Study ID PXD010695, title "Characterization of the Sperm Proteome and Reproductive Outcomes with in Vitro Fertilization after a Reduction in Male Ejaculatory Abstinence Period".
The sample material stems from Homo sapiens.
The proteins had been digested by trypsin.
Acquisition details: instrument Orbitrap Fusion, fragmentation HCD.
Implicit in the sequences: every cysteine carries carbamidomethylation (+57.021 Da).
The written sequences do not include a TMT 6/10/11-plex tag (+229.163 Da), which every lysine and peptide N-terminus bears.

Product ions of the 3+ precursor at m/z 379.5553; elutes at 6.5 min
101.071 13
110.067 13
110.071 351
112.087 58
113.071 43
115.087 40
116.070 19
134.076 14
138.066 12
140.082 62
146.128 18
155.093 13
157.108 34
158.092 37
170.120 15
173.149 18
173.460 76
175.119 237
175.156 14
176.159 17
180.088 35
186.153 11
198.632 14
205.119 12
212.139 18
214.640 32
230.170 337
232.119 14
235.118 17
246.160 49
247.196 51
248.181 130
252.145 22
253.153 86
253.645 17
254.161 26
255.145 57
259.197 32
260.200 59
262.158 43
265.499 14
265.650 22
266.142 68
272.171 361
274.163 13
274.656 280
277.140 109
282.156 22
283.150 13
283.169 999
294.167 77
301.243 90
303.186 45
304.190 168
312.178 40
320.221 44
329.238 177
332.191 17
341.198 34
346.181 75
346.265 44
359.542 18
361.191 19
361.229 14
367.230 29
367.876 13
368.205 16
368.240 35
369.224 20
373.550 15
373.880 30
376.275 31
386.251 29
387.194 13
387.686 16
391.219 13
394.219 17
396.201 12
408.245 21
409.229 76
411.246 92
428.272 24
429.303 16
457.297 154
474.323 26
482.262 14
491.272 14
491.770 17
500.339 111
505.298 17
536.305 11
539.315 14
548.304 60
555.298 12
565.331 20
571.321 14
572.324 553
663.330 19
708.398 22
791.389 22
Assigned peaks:
283.169	y4++
572.324	b3
272.171	y2
110.071	H immonium
230.170	cleaved tag
274.656	y4-NH3++
175.119	y1
329.238	b1
457.297	b2
411.246	y3-NH3
301.243	a1
294.167	internal-HR
548.304	y4-NH3
112.087	R-NH3 immonium
255.145	y2-NH3
158.092	y1-NH3
157.108	y1-H2O
214.640	y3++
373.880	p-NH3+++
254.161	y2-H2O
428.272	y3
791.389	y6-NH3
565.331	y4
663.330	y5-NH3
429.303	a2
373.550	p-H2O+++
101.071	Q immonium
391.219	internal-HRP
555.298	b3-NH3
396.201	y6-NH3++
First choice: VQDHRPR (99%)
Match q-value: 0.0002
Protein match: Fibrous sheath-interacting protein 2 (FSIP2, Q5CZC0)
Neutral mass: 1135.644 Da